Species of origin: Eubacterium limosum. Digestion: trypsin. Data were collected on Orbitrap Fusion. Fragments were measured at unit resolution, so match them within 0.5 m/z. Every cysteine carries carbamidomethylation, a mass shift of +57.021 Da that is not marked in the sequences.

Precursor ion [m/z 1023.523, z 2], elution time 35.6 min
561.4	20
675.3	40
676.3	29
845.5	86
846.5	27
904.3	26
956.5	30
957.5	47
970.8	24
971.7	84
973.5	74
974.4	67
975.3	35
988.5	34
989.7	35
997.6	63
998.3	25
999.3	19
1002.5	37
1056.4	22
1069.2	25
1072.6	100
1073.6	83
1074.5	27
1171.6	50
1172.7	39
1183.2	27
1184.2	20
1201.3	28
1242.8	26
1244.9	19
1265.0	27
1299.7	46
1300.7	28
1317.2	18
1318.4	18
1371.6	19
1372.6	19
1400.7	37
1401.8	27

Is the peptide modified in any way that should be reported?
No, none to report.

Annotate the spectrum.
y5 at 561.4; y6 at 675.3; y8 at 845.5; y8 isotope at 846.5; y9-17 at 956.5; y9 at 973.5; b11-17 at 1056.4; y10 at 1072.6; y10 isotope at 1073.6; y11 at 1171.6; y11 isotope at 1172.7; y12 at 1242.8; y13 at 1299.7; y13 isotope at 1300.7; b14 at 1371.6; b14 isotope at 1372.6; y14 at 1400.7; y14 isotope at 1401.8

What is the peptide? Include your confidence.
MDVDNATGAVVQGINMGLIK 0.99

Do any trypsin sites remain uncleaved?
There are none.

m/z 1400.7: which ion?
m/z 1400.7 corresponds to y14, i.e. the last 14 residues (TGAVVQGINMGLIK), charge 1+.